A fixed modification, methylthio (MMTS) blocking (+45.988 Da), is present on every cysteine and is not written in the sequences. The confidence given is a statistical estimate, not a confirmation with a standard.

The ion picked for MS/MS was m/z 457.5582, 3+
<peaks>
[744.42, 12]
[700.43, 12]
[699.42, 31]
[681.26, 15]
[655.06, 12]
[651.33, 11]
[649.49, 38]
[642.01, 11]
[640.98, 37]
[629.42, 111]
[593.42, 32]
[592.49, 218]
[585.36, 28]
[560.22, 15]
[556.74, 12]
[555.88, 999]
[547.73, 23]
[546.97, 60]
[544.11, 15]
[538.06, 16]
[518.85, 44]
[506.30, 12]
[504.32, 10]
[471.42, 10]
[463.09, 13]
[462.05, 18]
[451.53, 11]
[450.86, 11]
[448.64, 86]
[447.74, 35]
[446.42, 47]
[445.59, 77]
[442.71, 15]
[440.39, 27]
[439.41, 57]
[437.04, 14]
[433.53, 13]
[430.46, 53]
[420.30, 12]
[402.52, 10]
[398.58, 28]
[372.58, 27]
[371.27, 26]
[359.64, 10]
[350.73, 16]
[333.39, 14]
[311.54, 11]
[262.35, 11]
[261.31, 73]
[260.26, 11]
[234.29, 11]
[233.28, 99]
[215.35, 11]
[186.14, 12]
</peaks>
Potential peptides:
1. LFWENHNPSAR [firm]
Modified residues: none
Chemical formula: C62H87N19O17
Calculated monoisotopic mass: 1369.6527 Da
Precursor error: +0.0 ppm
Intensity explained: 49%
Bonds covered: 2 of 10
Protein's organism: Bemisia tabaci
Measured neutral mass: 1369.653 Da
Peaks accounted for: a2 (233.28) | b2 (261.31) | y9^2 (555.88) | y10^2 (629.42)

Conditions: The sample was taken from Bemisia tabaci. Conditions of this sample: material: whole adult insects; medium: cotton seedlings. The protease used was trypsin. Data acquired on LTQ Orbitrap Velos. Fragment masses are of low resolution, good to about 0.5 m/z.